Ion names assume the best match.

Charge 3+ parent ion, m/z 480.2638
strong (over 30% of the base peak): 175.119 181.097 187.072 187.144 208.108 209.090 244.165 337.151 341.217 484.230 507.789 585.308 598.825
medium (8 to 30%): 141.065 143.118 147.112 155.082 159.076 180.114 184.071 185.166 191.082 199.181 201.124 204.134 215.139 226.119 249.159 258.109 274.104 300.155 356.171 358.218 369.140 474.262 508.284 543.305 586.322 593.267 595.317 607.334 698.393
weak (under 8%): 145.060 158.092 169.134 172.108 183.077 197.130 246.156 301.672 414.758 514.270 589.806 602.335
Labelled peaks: 175.119 = y1 | 602.335 = y5 | 301.672 = y5++ | 358.218 = y6++ | 414.758 = y7++ | 507.789 = y9++ | 543.305 = y10++ | 607.334 = y11++ | 226.119 = b2 | 158.092 = y1-NH3 | 514.270 = y4-NH3 | 585.308 = y5-NH3 | 698.393 = y6-NH3 | 598.825 = y11-NH3++ | 208.108 = b2-H2O | 209.090 = b2-NH3 | 337.151 = b3-NH3 | 593.267 = b6-H2O | 474.262 = prec-H2O+++ | 159.076 = int(GE-CO) | 187.072 = int(GE) | 258.109 = int(AGE) | 300.155 = int(GEL)
Plausible peptides:
* QPQAGELLAEARR, high, 99%
Monoisotopic mass: 1437.7688 Da | Precursor mass error: +0.5 ppm | Cleavages seen: 7 of 12 | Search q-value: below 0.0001 | Species: Equus caballus | Precursor neutral mass: 1437.770 Da | Residues whose order the peaks leave open: Q1-P2, G5-E6, A9-R12

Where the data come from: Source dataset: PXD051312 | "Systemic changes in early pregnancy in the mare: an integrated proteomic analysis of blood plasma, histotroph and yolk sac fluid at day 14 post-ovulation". The sample comes from Equus caballus. Digest: trypsin. Tandem mass spectra were obtained by HCD.